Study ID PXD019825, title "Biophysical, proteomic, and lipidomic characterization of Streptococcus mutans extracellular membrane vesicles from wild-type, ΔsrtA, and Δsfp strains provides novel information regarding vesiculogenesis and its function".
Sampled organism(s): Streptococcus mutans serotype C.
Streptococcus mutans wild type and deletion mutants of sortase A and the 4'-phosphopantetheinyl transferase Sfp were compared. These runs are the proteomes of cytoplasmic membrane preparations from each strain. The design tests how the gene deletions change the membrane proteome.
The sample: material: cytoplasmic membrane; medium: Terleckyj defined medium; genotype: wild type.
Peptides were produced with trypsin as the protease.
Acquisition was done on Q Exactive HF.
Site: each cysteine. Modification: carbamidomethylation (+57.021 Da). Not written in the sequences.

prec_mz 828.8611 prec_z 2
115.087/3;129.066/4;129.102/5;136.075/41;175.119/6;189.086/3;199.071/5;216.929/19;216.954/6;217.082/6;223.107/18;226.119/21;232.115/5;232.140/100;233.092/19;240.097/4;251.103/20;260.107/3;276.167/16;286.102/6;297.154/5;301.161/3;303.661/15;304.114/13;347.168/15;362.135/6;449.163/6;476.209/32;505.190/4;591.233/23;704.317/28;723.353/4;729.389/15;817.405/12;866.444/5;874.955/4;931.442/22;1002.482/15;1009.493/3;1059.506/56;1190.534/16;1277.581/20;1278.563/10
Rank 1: YSESMGANILDEN(deam)GR [99%]
Mods: deamidation on N13
Theoretical neutral mass: 1655.7097 Da
Mass error: -1.2 ppm
Backbone bonds with an ion: 13 of 14
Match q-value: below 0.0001
Protein match: Proline--tRNA ligase (proS, Q8DSJ9)
Protein positions: 455-469
Measured neutral mass: 1655.708 Da
Stretches of unproven order: Y1-S2
What each peak is:
- y2, 232.140
- y10, 1059.506
- imm Y, 136.075
- y4, 476.209
- y6, 704.317
- y5, 591.233
- y8, 931.442
- b2, 251.103
- y12, 1277.581
- b2-H2O, 233.092
- a2, 223.107
- y11, 1190.534
- y9, 1002.482
- y3, 347.168
- SES internal, 304.114
- y7, 817.405
- b3-H2O, 362.135
- SES-H2O internal, 286.102
- b4-H2O, 449.163
- SE internal, 217.082
- y1, 175.119
- SE-H2O internal, 199.071
- GA internal, 129.066
- SE-CO internal, 189.086
- MGA internal, 260.107